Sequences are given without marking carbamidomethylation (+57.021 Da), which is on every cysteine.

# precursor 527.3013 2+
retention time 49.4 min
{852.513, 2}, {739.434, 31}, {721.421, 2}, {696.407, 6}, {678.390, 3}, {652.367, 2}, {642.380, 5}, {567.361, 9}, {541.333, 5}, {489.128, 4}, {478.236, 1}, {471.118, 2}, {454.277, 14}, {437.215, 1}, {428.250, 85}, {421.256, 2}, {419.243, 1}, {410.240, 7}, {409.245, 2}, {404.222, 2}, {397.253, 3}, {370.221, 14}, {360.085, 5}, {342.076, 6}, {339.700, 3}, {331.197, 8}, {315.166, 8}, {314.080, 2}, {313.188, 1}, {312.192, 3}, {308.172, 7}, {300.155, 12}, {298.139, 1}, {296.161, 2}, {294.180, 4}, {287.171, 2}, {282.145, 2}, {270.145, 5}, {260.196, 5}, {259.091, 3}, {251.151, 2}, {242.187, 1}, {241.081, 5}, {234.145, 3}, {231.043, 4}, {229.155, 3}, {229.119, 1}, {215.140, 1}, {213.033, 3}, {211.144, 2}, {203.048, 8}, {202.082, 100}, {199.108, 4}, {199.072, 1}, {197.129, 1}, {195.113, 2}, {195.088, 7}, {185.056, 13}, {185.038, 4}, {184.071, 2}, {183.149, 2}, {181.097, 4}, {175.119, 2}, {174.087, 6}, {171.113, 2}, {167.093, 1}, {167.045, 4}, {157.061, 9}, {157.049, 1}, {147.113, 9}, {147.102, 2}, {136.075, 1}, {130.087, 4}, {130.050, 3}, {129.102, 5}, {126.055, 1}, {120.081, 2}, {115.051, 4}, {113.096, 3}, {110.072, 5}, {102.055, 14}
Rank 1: SNLPTIPPSK - 99%
Calculated mass: 1052.5866 Da
Precursor mass error: +1.4 ppm
Bonds covered: 8 of 9
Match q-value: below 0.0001
Measured neutral mass: 1052.588 Da
Residues whose order the peaks leave open: S1-N2
Ions assigned: 129.102 (y1-H2O); 130.087 (y1-NH3); 147.113 (y1); 171.113 (internal-PT-CO); 174.087 (a2); 181.097 (internal-PT-H2O); 183.149 (internal-LP-CO); 184.071 (b2-H2O); 185.056 (b2-NH3); 195.113 (internal-PP); 197.129 (internal-TI-H2O); 199.108 (internal-PT); 202.082 (b2); 211.144 (internal-LP); 215.140 (internal-TI); 234.145 (y2); 282.145 (internal-PPS); 287.171 (a3); 294.180 (internal-LPT-H2O); 298.139 (b3-NH3); 312.192 (internal-LPT); 313.188 (y3-H2O); 315.166 (b3); 331.197 (y3); 370.221 (y7(2+)); 409.245 (internal-PTIP); 410.240 (y4-H2O); 428.250 (y4); 541.333 (y5); 642.380 (y6); 721.421 (y7-H2O); 739.434 (y7); 852.513 (y8)

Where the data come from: Organism(s): Chlamydomonas reinhardtii. The sample: strain: 21gr (CC-1690, mt+); genotype: wild type; material: cilia. Enzyme used for proteolysis: trypsin. Instrument and fragmentation method: Q Exactive HF, HCD.